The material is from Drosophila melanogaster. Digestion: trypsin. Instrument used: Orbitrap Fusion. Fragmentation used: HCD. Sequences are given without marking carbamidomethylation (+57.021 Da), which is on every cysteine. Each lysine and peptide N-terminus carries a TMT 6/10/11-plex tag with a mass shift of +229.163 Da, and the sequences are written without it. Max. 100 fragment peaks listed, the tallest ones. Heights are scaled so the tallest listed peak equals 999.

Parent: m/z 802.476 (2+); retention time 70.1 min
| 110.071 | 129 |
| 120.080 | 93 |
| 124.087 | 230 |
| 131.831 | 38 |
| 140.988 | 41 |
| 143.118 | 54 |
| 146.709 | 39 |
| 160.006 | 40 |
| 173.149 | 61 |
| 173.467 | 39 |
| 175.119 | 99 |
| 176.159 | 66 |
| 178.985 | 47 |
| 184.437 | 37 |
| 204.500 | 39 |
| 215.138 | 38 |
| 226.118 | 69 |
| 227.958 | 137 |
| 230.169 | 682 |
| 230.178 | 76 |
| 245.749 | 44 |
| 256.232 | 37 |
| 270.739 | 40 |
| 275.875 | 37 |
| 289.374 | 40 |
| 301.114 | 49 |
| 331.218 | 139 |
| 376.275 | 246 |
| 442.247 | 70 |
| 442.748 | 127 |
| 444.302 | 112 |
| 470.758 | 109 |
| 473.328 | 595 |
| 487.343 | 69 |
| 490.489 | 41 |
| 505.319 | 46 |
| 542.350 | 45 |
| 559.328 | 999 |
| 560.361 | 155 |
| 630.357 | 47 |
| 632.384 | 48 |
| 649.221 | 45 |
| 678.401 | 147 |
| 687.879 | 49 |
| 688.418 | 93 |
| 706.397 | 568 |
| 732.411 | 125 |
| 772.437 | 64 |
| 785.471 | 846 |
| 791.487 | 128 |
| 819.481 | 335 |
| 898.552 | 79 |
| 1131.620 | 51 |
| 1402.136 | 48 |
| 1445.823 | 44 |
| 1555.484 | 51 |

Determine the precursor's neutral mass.
Take the m/z, subtract 1.00728, multiply what remains by 2, and you get 1602.937 Da.

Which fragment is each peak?
120.080 [immonium F] | 226.118 [int. PQ] | 230.169 [intact tag] | 331.218 [b1] | 376.275 [y1] | 444.302 [b2] | 473.328 [y2] | 542.350 [y3-H2O] | 559.328 [b3] | 560.361 [y3] | 678.401 [a4] | 688.418 [y4] | 706.397 [b4] | 785.471 [y5] | 791.487 [a5] | 819.481 [b5] | 898.552 [y6] | 1131.620 [b8]

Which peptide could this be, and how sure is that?
TLDFIPQSPK
How sure: 99%

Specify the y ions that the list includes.
y1, y2, y3, y4, y5 and y6.

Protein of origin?
Glutamine synthetase 2 cytoplasmic (Gs2, P20478), residues 52 to 61 (not unique: other genes encoding it, 1).